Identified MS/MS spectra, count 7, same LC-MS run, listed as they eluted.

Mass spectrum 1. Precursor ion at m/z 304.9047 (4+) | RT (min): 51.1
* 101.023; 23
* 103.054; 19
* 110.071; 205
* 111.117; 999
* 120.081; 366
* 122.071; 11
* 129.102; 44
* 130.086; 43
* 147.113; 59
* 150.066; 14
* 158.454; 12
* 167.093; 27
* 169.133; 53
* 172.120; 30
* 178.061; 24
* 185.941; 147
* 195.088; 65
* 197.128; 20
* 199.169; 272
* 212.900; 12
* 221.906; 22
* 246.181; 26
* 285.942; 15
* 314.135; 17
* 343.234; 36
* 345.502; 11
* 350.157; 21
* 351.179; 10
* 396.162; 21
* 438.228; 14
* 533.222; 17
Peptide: FGHHGSNHPVK (good)
Bonds covered: 4 of 10; Organism: Helicobacter pylori; Order taken from the database: F1-H3, H4-H8
Peaks accounted for: imm(F) (120.081) | imm(H) (110.071) | y1 (147.113) | y1-H2O (129.102) | y1-NH3 (130.086) | y3 (343.234) | y3++ (172.120) | y2 (246.181) | int. HGSN (396.162) | y8++ (438.228)

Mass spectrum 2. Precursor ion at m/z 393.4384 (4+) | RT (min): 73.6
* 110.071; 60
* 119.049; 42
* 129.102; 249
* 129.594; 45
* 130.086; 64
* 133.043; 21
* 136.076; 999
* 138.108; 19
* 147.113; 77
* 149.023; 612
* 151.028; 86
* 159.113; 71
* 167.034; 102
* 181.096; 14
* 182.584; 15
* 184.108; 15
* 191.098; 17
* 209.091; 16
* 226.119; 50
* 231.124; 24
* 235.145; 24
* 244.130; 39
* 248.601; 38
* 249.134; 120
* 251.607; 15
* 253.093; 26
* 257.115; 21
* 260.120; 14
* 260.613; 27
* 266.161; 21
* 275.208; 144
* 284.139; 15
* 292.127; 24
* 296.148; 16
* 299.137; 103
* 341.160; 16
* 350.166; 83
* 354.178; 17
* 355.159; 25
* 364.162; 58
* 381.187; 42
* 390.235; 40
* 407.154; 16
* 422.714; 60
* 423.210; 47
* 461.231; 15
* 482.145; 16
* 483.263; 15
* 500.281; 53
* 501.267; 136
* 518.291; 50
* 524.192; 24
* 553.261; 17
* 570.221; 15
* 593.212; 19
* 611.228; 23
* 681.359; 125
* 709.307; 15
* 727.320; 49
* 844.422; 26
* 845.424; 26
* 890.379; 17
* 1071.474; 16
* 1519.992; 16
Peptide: KHDC(cam)SVYYQDKK (firm)
Bonds covered: 8 of 11; Organism: Helicobacter pylori; Order taken from the database: K1-H2, C4-V6
Peaks accounted for: imm(Y) (136.076) | y1-H2O (129.102) | y2 (275.208) | y4-NH3 (501.267) | y5 (681.359) | b2-NH3 (249.134) | y1 (147.113) | y1-NH3 (130.086) | imm(H) (110.071) | y6++ (422.714) | b6++ (364.162) | y4-H2O (500.281) | y4 (518.291) | b6 (727.320) | y2-NH3++ (129.594) | b3 (381.187) | y3 (390.235) | int. DK (244.130) | y6 iso1 (845.424) | y6 (844.422) | int. HD (253.093) | b6-H2O++ (355.159) | b4-NH3 (524.192) | int. YQ (292.127) | b5-NH3 (611.228) | b2 (266.161) | imm(C(cam)) (133.043) | y2++ (138.108) | b7 (890.379) | b3++ (191.098) | int. YQD (407.154) | b6-H2O (709.307) | int. YYQD (570.221) | b3-NH3++ (182.584)

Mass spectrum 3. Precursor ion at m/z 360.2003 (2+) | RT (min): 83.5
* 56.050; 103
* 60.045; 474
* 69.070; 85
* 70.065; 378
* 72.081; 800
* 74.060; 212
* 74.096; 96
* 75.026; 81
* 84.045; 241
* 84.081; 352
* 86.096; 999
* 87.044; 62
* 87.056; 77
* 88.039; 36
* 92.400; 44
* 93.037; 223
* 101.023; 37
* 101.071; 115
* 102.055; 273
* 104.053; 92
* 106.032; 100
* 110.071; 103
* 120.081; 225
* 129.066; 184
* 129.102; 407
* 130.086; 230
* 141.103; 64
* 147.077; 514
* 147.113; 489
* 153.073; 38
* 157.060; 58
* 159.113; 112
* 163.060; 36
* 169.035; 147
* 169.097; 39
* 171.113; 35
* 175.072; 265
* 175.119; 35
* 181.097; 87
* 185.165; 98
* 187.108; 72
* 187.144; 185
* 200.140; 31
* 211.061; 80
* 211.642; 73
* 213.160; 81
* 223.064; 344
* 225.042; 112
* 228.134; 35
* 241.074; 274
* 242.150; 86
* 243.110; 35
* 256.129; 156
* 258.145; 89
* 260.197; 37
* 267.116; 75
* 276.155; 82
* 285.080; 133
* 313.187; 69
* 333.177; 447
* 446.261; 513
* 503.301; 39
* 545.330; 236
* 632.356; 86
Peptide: SSVLGEK (firm)
Bonds covered: 6 of 6; Order taken from the database: none
Peaks accounted for: imm(L/I) (86.096) | imm(V) (72.081) | a2 (147.077) | y4 (446.261) | y1 (147.113) | a1 (60.045) | y3 (333.177) | y1-H2O (129.102) | imm(K-NH3) (84.081) | imm(E) (102.055) | b2 (175.072) | imm(E-H2O) (84.045) | y5 (545.330) | y1-NH3 (130.086) | b3-H2O (256.129) | int. SV-CO (159.113) | int. VL-CO (185.165) | y2-H2O (258.145) | y6 (632.356) | y2 (276.155) | int. VL (213.160) | int. SV (187.108) | b2-H2O (157.060) | int. SV-H2O (169.097) | int. LG (171.113)

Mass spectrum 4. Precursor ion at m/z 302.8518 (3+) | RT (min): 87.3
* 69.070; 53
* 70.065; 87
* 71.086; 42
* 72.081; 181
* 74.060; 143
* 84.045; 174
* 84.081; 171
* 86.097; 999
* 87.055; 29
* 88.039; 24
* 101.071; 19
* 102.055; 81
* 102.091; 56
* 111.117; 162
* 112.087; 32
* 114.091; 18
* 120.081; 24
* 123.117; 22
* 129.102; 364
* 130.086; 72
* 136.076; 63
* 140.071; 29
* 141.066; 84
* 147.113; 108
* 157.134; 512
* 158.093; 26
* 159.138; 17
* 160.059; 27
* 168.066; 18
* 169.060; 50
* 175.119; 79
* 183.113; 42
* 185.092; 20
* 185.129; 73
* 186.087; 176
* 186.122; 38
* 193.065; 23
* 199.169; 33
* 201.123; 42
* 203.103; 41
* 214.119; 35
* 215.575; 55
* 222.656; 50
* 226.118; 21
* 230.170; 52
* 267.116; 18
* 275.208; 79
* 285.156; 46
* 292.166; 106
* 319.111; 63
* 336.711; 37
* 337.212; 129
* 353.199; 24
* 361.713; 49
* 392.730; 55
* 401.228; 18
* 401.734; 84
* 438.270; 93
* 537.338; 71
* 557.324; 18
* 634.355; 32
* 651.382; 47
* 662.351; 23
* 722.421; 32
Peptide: AIANVYKK (firm)
Bonds covered: 6 of 7; Organism: Helicobacter pylori; Order taken from the database: A1-I2
Peaks accounted for: imm(L/I) (86.097) | a2 (157.134) | y1-H2O (129.102) | imm(V) (72.081) | int. AN (186.087) | imm(K-NH3) (84.081) | y1++ (74.060) | y1 (147.113) | int. YK (292.166) | y3 (438.270) | y2 (275.208) | b2 (185.129) | y1-NH3 (130.086) | y4 (537.338) | imm(Y) (136.076) | y6++ (361.713) | y5 (651.382) | int. ANV (285.156) | int. NV-CO (186.122) | int. NV (214.119) | y6 (722.421) | y5-NH3 (634.355) | imm(N) (87.055) | int. AN-CO (158.093) | y6-NH3++ (353.199)

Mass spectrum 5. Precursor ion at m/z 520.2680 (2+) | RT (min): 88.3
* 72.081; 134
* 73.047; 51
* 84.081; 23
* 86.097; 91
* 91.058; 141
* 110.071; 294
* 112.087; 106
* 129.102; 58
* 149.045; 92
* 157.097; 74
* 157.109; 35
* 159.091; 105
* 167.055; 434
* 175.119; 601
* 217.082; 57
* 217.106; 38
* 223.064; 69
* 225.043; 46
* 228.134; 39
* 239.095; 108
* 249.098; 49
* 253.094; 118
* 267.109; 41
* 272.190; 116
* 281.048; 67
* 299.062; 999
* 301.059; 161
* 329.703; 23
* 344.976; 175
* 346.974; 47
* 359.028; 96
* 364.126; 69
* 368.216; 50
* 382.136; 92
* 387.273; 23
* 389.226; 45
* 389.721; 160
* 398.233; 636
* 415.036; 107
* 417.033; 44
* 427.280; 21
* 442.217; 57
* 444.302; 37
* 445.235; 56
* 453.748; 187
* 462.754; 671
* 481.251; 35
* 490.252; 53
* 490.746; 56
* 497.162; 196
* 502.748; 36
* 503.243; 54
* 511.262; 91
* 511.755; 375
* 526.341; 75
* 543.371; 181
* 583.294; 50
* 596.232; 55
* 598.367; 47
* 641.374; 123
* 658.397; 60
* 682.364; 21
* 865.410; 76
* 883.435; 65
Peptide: DEHDVLRR (firm)
Bonds covered: 6 of 7; Order taken from the database: L6-R7
Peaks accounted for: y7++ (462.754) | y6++ (398.233) | y1 (175.119) | parent-NH3++ (511.755) | imm(H) (110.071) | b4 (497.162) | y7-H2O++ (453.748) | y4 (543.371) | y6-NH3++ (389.721) | imm(V) (72.081) | y5-NH3 (641.374) | int. HD (253.094) | y4++ (272.190) | imm(R-NH3) (112.087) | b3 (382.136) | imm(L/I) (86.097) | parent-H2O++ (511.262) | b7 (865.410) | y4-NH3 (526.341) | b3-H2O (364.126) | y5 (658.397) | a2 (217.082) | b5 (596.232) | int. EH-H2O (249.098) | y6-H2O++ (389.226) | int. EH (267.109) | y3 (444.302) | y1-H2O (157.109) | y5++ (329.703) | y3-NH3 (427.280)

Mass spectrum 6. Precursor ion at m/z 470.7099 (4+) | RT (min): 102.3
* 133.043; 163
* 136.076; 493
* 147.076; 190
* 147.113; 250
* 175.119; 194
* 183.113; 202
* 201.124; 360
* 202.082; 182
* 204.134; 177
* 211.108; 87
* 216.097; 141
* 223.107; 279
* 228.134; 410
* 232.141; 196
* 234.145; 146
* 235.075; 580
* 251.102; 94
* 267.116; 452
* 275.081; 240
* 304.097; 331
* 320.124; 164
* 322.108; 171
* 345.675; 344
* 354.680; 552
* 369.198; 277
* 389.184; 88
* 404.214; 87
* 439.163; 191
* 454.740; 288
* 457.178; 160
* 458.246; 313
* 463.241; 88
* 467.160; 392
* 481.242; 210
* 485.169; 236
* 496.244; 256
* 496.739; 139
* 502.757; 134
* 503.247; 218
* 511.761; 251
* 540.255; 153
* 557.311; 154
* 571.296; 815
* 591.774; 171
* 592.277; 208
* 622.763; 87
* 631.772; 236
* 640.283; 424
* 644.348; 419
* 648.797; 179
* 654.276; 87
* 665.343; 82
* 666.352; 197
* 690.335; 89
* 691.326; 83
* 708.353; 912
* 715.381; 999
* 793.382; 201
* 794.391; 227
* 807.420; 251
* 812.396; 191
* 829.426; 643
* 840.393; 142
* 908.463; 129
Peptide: M(ox)SSYVNC(cam)NTVHTTHGR (firm)
Bonds covered: 13 of 15; Order taken from the database: M1-S2
Peaks accounted for: y6 (708.353) | y5 (571.296) | b2 (235.075) | y6++ (354.680) | imm(Y) (136.076) | y11-NH3++ (640.283) | b4-H2O (467.160) | int. TV (201.124) | y6-H2O++ (345.675) | b3-H2O (304.097) | y8++ (454.740) | int. SY-CO (223.107) | y3 (369.198) | y9++ (511.761) | y7 (807.420) | int. NC(cam) (275.081) | b4 (485.169) | y9-NH3++ (503.247) | y10++ iso1 (592.277) | int. TV-H2O (183.113) | y2 (232.141) | y1 (175.119) | y11++ (648.797) | y10++ (591.774) | b3 (322.108) | imm(C(cam)) (133.043) | a4 (457.178) | int. NT (216.097) | y9-H2O++ (502.757) | y8 (908.463) | int. SY (251.102) | y6-H2O (690.335) | y7++ (404.214) | y6-NH3 (691.326)

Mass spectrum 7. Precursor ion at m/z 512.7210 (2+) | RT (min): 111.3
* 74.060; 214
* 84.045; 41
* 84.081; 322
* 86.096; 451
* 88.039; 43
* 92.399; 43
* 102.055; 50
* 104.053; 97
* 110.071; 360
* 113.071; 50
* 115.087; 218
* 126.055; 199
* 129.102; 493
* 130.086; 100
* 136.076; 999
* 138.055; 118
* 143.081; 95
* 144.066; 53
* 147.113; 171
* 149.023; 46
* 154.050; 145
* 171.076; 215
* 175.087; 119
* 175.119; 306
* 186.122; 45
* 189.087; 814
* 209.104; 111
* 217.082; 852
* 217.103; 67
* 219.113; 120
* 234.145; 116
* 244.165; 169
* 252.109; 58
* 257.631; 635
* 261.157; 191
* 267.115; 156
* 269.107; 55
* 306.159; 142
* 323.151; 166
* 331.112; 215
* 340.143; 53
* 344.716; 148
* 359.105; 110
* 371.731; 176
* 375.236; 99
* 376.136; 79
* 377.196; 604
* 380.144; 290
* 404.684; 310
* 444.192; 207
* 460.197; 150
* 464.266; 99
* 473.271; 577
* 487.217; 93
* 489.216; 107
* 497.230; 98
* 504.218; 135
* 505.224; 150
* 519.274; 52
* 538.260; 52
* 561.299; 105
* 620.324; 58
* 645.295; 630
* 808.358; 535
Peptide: SEYMHAMR (firm)
Bonds covered: 6 of 7; Order taken from the database: S1-E2
Peaks accounted for: imm(Y) (136.076) | b2 (217.082) | a2 (189.087) | y4++ (257.631) | y5 (645.295) | y3 (377.196) | y6 (808.358) | imm(H) (110.071) | y6++ (404.684) | y1 (175.119) | b3 (380.144) | y5++ (323.151) | y7-H2O++ (460.197) | y2 (306.159) | int. HA (209.104) | y4-NH3 (497.230) | imm(M) (104.053) | int. MH (269.107) | int. MHA (340.143) | imm(E) (102.055) | imm(E-H2O) (84.045)

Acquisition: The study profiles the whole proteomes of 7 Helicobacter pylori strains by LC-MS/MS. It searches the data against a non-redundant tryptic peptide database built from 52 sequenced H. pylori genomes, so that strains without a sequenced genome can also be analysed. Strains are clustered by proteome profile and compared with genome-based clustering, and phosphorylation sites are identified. Sample conditions: organism: Helicobacter pylori. Cleavage enzyme: trypsin.